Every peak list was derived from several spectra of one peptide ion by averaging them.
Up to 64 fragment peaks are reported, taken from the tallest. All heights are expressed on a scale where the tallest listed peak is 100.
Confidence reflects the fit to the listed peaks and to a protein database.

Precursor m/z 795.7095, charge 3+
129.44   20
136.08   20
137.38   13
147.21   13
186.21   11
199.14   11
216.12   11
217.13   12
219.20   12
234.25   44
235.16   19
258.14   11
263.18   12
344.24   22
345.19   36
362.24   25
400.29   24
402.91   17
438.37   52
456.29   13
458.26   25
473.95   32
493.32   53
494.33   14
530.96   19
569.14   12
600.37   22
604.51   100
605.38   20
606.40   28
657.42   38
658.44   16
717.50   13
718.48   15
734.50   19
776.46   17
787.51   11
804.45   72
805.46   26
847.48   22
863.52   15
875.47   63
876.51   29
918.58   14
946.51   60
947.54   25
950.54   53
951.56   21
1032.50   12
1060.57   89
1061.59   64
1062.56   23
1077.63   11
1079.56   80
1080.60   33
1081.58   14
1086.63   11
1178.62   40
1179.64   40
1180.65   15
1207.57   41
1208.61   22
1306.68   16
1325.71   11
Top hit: RGADAEGFAANFVESEQIMQSK
Reliability: near certain
Formula: C101H157N29O36S; Calculated monoisotopic mass: 2384.1067 Da
Ions assigned:
129.44   20 <?>
136.08   20 <?>
137.38   13 <?>
147.21   13 <y1>
186.21   11 <a2>
199.14   11 <?>
216.12   11 <y2-H2O>
217.13   12 <?>
219.20   12 <?>
234.25   44 <y2>
235.16   19 <?>
258.14   11 <?>
263.18   12 <?>
344.24   22 <y3-H2O>
345.19   36 <?>
362.24   25 <y3>
400.29   24 <b4>
402.91   17 <b8^2>
438.37   52 <b9^2>
456.29   13 <?>
458.26   25 <?>
473.95   32 <b10^2>
493.32   53 <y4>
494.33   14 <y4 M+1>
530.96   19 <b11^2>
569.14   12 <?>
600.37   22 <b6>
604.51   100 <b12^2>
605.38   20 <?>
606.40   28 <y5>
657.42   38 <b7>
658.44   16 <b7 M+1>
717.50   13 <y6-NH3>
718.48   15 <b14^2>
734.50   19 <y6>
776.46   17 <a8>
787.51   11 <?>
804.45   72 <b8>
805.46   26 <b8 M+1>
847.48   22 <a9>
863.52   15 <y7>
875.47   63 <b9>
876.51   29 <b9 M+1>
918.58   14 <?>
946.51   60 <b10>
947.54   25 <b10 M+1>
950.54   53 <y8>
951.56   21 <y8 M+1>
1032.50   12 <?>
1060.57   89 <b11>
1061.59   64 <b11 M+1>
1062.56   23 <?>
1077.63   11 <y20-H2O^2>
1079.56   80 <y9>
1080.60   33 <y9 M+1>
1081.58   14 <?>
1086.63   11 <y20^2>
1178.62   40 <y10>
1179.64   40 <?>
1180.65   15 <?>
1207.57   41 <b12>
1208.61   22 <b12 M+1>
1306.68   16 <b13>
1325.71   11 <y11>

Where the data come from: Sample from Zea mays. Frag. method: HCD. Expect fragment mass errors of up to 0.5 m/z.